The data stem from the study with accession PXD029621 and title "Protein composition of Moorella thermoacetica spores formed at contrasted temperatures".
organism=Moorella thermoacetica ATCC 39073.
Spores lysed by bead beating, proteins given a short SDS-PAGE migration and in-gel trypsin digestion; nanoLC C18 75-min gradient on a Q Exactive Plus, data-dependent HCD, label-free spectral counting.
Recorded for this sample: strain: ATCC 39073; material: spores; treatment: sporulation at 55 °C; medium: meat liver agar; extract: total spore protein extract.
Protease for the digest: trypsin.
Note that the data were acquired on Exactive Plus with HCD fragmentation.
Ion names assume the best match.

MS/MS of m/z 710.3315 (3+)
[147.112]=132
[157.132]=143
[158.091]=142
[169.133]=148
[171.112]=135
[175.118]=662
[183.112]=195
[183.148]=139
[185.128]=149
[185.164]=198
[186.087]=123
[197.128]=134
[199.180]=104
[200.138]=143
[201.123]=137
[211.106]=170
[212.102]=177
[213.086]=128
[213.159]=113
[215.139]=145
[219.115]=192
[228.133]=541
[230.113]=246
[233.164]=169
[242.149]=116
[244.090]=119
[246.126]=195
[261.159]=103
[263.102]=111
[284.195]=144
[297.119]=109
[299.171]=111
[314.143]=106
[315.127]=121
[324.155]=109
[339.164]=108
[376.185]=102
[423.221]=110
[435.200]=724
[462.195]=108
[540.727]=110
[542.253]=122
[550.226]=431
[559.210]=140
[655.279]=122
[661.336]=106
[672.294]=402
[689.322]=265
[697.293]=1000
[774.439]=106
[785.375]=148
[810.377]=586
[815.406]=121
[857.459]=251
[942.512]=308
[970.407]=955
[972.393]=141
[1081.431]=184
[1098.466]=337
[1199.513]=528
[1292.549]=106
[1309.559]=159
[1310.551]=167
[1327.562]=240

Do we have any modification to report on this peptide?
Yes, this peptide carries carbamidomethylation on C12.

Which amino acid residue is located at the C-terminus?
R (arginine).

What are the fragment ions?
175.118 y1 +R
435.200 y3 +ME
550.226 y4 +D
697.293 y5 +F
810.377 y6 +I
970.407 y7 +C(+57.02)
1098.466 y8 +Q
1199.513 y9 +T
1327.562 y10 +Q
228.133 b2 +IN
299.171 b3 +A
542.253 b6 +GAD
689.322 b7 +F
158.091 y1-NH3
1081.431 y8-NH3
540.727 y8-H2O++
1309.559 y10-H2O
1310.551 y10-NH3
655.279 y10-H2O++
211.106 b2-NH3
339.164 b4-NH3
672.294 b7-NH3
785.375 b8-NH3
200.138 a2
186.087 NA internal
212.102 QT-H2O internal
230.113 QT internal
233.164 FI-CO internal
242.149 IQ internal
244.090 GAD internal
261.159 FI internal
263.102 DF internal
314.143 NAGA internal
315.127 AGAD internal
376.185 DFI internal

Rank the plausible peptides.
INAGADFIQTQC(+57.02)IFDMER, 0.99

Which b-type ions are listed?
b2, b3, b6 and b7.

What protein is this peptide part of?
Methylenetetrahydrofolate reductase (Moth_1191, Q2RJ84), residues 180 to 197; the same sequence is also encoded elsewhere (other genes: 1).